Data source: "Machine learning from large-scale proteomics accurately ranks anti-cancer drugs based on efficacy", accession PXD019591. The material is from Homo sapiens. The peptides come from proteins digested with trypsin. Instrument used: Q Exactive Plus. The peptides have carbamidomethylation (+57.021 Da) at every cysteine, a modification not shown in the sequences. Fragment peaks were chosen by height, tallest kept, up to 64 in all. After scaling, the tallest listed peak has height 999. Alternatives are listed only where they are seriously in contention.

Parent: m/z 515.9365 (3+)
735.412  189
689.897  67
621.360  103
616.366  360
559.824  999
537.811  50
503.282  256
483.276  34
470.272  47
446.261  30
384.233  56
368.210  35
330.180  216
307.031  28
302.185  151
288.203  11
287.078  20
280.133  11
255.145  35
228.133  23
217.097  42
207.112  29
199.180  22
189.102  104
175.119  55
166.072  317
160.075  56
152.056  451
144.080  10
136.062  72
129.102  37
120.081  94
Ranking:
* S(+79.97)FIINRPPAPTPR, 99%
Modifications: phosphorylation on S1
Theoretical neutral mass: 1544.7865 Da
Intensity explained: 64%
Source protein: B-cell scaffold protein with ankyrin repeats (BANK1, Q8NDB2)
Protein positions: 605-617
Protein's organism: Homo sapiens
Order taken from the database: P7-A9, P10-P12
Explained peaks:
735.412  189 y7+
689.897  67 y12++
621.360  103 ?
616.366  360 y11++
559.824  999 y10++
537.811  50 ?
503.282  256 y9++
483.276  34 p-H3PO4+++
470.272  47 y4+
446.261  30 y8++
384.233  56 int INR
368.210  35 y7++
330.180  216 b3-H3PO4+
307.031  28 ?
302.185  151 ?
288.203  11 ?
287.078  20 a2+
280.133  11 ?
255.145  35 y2-NH3+
228.133  23 int IN
217.097  42 b2-H3PO4+
207.112  29 ?
199.180  22 ?
189.102  104 ?
175.119  55 y1+
166.072  317 ?
160.075  56 ?
152.056  451 ?
144.080  10 ?
136.062  72 ?
129.102  37 ?
120.081  94 imm(F)